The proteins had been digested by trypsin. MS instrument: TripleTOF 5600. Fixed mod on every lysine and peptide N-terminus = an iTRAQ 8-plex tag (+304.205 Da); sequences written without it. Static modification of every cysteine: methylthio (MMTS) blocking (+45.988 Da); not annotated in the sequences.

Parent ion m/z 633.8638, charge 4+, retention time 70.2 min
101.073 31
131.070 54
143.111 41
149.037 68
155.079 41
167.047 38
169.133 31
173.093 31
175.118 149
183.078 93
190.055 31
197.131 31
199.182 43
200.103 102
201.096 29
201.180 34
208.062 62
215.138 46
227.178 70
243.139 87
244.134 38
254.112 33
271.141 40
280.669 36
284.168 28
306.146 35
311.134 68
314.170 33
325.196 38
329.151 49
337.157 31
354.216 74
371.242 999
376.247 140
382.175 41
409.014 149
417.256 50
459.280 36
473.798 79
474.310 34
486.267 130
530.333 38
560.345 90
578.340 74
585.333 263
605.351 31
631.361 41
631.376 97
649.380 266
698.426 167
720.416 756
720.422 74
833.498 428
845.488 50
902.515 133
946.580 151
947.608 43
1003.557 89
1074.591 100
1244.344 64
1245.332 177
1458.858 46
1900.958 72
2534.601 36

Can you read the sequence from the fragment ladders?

The precursor is at m/z 633.8638, its charge is 4+, and its neutral mass is 2531.426 Da.

y series, reading in from the C-terminus, initial value water plus a proton (19.018):
y1 175.118: +156.100 = R
y3 371.242: +196.124 = a gap that may be P + V (this step gives no order)
y4 486.267: +115.025 = D
y5 585.333: +99.066 = V
y6 698.426: +113.093 = L/I
y7 845.488: +147.062 = F
y8 902.515: +57.027 = G
y9 1003.557: +101.042 = T
y10 1074.591: +71.034 = A
From the last y ion to the whole peptide (MH+): 1457.84 = an open gap

Reading from the N-terminal end, the b series starts at a proton (1.007):
b1 376.247: +375.240 = A with the terminal +304.21
b3 578.340: +202.093 = a gap that may be A + M, or T + T (this step gives no order)
b4 649.380: +71.040 = A
b5 720.422: +71.042 = A
b6 833.498: +113.076 = L/I
b7 946.580: +113.082 = L/I
b 1458.858: +512.278 = an open gap

These singly charged ions give only part of the sequence: A(202.093 Da)AALL(512.278 Da)ATGFLVD(196.124 Da)R. Read L as L or I.

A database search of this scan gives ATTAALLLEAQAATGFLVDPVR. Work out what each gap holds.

TT weighs 202.095, for the gap of 202.093.
LEAQA weighs 512.259, for the gap of 512.278.
PV weighs 196.121, for the gap of 196.124.
Whole peptide: calculated 2531.427 Da, measured 2531.426.

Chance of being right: 99%
Ions assigned: 371.242 y3, 833.498 b6, 649.380 b4, 585.333 y5, 698.426 y6, 946.580 b7, 175.118 y1, 376.247 b1, 902.515 y8, 486.267 y4, 200.103 internal-AQ, 1074.591 y10, 631.376 b4-H2O, 560.345 b3-H2O, 1003.557 y9, 354.216 y3-NH3, 578.340 b3, 720.422 b5, 845.488 y7, 1458.858 b12, 271.141 internal-AQA, 459.280 b2-H2O, 306.146 internal-TGF, 314.170 internal-LEA, 173.093 internal-TA, 284.168 y5-H2O²⁺